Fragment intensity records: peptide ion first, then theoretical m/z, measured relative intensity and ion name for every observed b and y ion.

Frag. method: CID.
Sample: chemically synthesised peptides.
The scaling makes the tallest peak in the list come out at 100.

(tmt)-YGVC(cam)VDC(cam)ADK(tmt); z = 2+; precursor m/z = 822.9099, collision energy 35
923.449(100) "b6"
1269.544(97) "b9"
376.276(95) "y1"
722.370(94) "y4"
1096.496(33) "y7"
1252.586(32) "y9"
549.323(26) "b3"
709.354(20) "b4"
837.397(20) "y5"
393.234(18) "b1"
450.255(18) "b2"
808.422(17) "b5"
936.466(13) "y6"
491.303(9) "y2"
1154.517(8) "b8"
562.340(7) "y3"
1083.480(7) "b7"
1195.565(7) "y8"
548.752(3) "y7 2+"

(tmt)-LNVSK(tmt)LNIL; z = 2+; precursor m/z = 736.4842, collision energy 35
614.395(100) "b7 2+"
670.937(56) "b8 2+"
557.373(27) "b6 2+"
500.831(20) "b5 2+"
916.603(19) "y6"
1129.714(19) "y8"
457.297(13) "b2"
556.366(11) "b3"
343.254(10) "b1"
1015.671(7) "y7"
643.398(5) "b4"
829.571(5) "y5"
1113.740(3) "b6"
565.361(2) "y8 2+"
1000.656(2) "b5"

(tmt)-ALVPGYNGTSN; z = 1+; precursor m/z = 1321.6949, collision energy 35
809.342(100) "y8"
513.360(50) "b3"
1189.641(16) "b10"
414.291(14) "b2"
944.540(12) "b7"
1102.609(12) "b9"
830.497(11) "b6"
908.411(11) "y9"
1001.562(4) "b8"
667.434(3) "b5"
1021.495(3) "y10"
610.413(1) "b4"

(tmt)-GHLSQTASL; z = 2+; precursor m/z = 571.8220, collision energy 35
506.275(100) "b8 2+"
462.759(72) "b7 2+"
427.240(34) "b6 2+"
752.425(15) "b5"
537.335(14) "b3"
376.716(13) "b5 2+"
624.367(8) "b4"
424.251(6) "b2"
924.510(6) "b7"
519.277(5) "y5"
606.309(5) "y6"
853.473(5) "b6"
219.134(4) "y2"
428.730(4) "y8 2+"
391.219(3) "y4"
719.393(2) "y7"
290.171(1) "y3"

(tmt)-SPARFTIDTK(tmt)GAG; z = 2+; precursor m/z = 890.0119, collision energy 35
1117.620(100) "b8"
662.403(85) "y5"
852.496(24) "b12 2+"
788.462(18) "b5"
816.977(16) "b11 2+"
559.314(10) "b8 2+"
731.914(10) "y12 2+"
777.430(6) "y6"
1138.631(6) "y9"
317.202(4) "b1"
561.356(4) "y4"
641.393(4) "b4"
1002.593(4) "b7"
1462.822(4) "y12"
991.562(3) "y8"
647.869(2) "y10 2+"
1218.668(2) "b9"
485.292(1) "b3"
501.800(1) "b7 2+"

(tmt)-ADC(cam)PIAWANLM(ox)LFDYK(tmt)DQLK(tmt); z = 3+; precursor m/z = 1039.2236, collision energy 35
626.887(100) "y6 2+"
1250.126(62) "b17 2+"
617.418(50) "y3"
857.439(50) "b6"
1350.718(50) "y18 2+"
416.234(38) "b2"
1001.558(38) "y12 2+"
376.276(25) "y1"
576.265(25) "b3"
786.402(25) "b5"
1252.767(25) "y6"
1270.703(25) "y17 2+"
1367.793(25) "y7"
732.445(12) "y4"
814.477(12) "y9 2+"
1043.518(12) "b7"
1114.555(12) "b8"
1228.598(12) "b9"
1341.682(12) "b10"
1370.698(12) "b19 2+"

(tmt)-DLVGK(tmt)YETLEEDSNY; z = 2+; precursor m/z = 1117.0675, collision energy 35
925.993(100) "b12 2+"
1026.531(57) "b14 2+"
944.973(39) "y14 2+"
803.958(27) "b10 2+"
1099.443(17) "y9"
739.437(16) "b9 2+"
868.480(16) "b11 2+"
969.509(16) "b13 2+"
971.629(13) "b5"
1263.735(11) "b7"
869.352(10) "y7"
682.895(9) "b8 2+"
632.371(8) "b7 2+"
458.281(6) "b2"
557.350(6) "b3"
756.268(5) "y6"
1888.938(5) "y14"
345.197(4) "b1"
1134.692(4) "b6"
1477.867(4) "b9"
1606.909(4) "b10"
1676.785(4) "y12"
888.430(3) "y13 2+"
970.400(3) "y8"
1364.783(3) "b8"
614.371(2) "b4"
627.226(2) "y5"
838.896(2) "y12 2+"
1262.506(1) "y10"
1619.764(1) "y11"
1775.854(1) "y13"

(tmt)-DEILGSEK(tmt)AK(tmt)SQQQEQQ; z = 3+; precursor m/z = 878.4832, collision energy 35
701.403(100) "b9 2+"
830.973(82) "y10 2+"
1051.607(65) "b13 2+"
1180.157(65) "b15 2+"
1115.636(53) "b14 2+"
1145.126(53) "y16 2+"
474.240(47) "b2"
967.521(47) "y13 2+"
987.577(47) "b12 2+"
1232.643(41) "y8"
587.324(35) "b3"
973.504(35) "b7"
1024.063(35) "y14 2+"
1080.605(35) "y15 2+"
345.197(29) "b1"
700.408(29) "b4"
1244.187(24) "b16 2+"
665.885(18) "b8 2+"
757.429(18) "b5"
923.548(18) "b11 2+"
1303.680(18) "y9"
788.353(12) "y6"
844.461(12) "b6"
939.010(12) "y12 2+"
660.295(6) "y5"
895.494(6) "y11 2+"

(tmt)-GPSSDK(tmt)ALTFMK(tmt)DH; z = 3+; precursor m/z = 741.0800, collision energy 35
774.952(100) "y9 2+"
1033.582(100) "b13 2+"
673.335(87) "b5"
607.861(31) "b8 2+"
658.385(25) "b9 2+"
551.319(19) "b7 2+"
515.800(12) "b6 2+"
797.439(12) "b11 2+"
906.471(12) "y5"
919.498(12) "y12 2+"
968.024(12) "y13 2+"
1007.518(12) "y6"
628.362(6) "y3"
759.402(6) "y4"

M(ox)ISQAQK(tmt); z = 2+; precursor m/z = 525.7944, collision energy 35
790.462(100) "y5"
504.334(96) "y2"
376.276(75) "y1"
575.371(63) "y3"
261.127(37) "b2"
547.254(36) "b5"
703.430(34) "y4"
675.313(24) "b6"
476.217(23) "b4"
348.159(18) "b3"
395.735(12) "y5 2+"
452.277(5) "y6 2+"
352.219(3) "y4 2+"
903.546(1) "y6"

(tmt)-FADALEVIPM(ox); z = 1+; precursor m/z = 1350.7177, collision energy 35
975.535(100) "b7"
1088.619(58) "b8"
876.466(47) "b6"
563.303(17) "b3"
747.424(14) "b5"
634.340(7) "b4"
1185.672(4) "b9"
448.276(1) "b2"